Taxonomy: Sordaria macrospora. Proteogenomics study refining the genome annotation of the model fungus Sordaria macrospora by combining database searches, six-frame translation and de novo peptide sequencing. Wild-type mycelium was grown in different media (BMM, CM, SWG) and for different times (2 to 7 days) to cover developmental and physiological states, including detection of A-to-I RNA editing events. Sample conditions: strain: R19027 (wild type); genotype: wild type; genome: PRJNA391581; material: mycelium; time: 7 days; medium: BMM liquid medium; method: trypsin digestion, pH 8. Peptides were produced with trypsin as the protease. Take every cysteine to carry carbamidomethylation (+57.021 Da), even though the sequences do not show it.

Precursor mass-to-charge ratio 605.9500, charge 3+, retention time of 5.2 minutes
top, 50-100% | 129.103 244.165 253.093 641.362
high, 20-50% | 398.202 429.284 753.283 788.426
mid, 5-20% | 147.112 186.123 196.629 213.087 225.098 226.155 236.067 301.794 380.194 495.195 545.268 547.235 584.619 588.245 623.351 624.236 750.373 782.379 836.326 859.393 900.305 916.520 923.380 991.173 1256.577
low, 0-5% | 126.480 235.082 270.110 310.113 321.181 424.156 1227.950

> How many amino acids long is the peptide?
16 residues.

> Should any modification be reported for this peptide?
Yep: oxidation on M8.

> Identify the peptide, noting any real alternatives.
- DHGNAEEM(+15.99)KFPDGKPK (99%)

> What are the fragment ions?
y1-H2O 129.103, y1 147.112, internal GK 186.123, internal PD 213.087, a2 225.098, y2-H2O 226.155, b2-H2O 235.082, y2 244.165, b2 253.093, internal PDG 270.110, b3 310.113, y6 2+ 321.181, internal PDGK 398.202, b4 424.156, y4 429.284, b5 495.195, parent-CH4SO 3+ 584.619, b10 2+ 588.245, y6-H2O 623.351, b6 624.236, y6 641.362, y14-CH4SO 2+ 750.373, b7 753.283, y14 2+ 782.379, y7 788.426, b8 900.305, y8 916.520

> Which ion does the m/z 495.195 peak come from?
m/z 495.195 is assigned as b5, that is, the first 5 residues (DHGNA), charge 1+.

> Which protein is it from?
2,3-bisphosphoglycerate-independent phosphoglycerate mutase (SMACR_03693, A0A8S9A4J1), residues 448 to 463.